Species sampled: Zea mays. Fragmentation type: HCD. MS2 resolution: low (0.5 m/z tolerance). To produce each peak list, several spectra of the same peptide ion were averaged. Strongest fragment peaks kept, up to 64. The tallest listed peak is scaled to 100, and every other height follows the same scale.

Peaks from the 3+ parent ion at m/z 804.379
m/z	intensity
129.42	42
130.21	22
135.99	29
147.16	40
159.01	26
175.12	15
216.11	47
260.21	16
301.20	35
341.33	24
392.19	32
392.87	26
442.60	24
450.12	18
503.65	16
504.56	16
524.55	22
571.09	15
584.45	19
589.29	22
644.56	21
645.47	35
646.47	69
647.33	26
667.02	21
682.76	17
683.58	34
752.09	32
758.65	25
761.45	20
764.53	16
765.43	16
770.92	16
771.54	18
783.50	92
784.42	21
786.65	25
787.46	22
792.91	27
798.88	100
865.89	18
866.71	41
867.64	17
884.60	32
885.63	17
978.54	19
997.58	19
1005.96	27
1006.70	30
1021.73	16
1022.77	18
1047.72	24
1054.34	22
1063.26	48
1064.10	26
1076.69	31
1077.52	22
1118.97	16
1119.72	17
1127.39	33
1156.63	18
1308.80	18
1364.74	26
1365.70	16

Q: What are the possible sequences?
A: TGGANGSIRYEEEYTHGSNAGLK - very strong

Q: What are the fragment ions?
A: 135.99 Y immonium; 147.16 y1; 159.01 b2; 216.11 b3; 260.21 y2; 392.19 y8^2+; 524.55 y10^2+; 644.56 y12-18^2+; 646.47 y7; 647.33 y7 isotope; 682.76 b13^2+; 752.09 y21^3+; 764.53 b14^2+; 770.92 y22^3+; 783.50 y8; 784.42 y8 isotope; 884.60 y9; 885.63 y9 isotope; 1005.96 y18^2+; 1047.72 y10; 1063.26 y19^2+; 1076.69 b21^2+; 1127.39 y21^2+; 1364.74 b13; 1365.70 b13 isotope

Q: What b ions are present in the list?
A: b2, b3, b13, b14 and b21.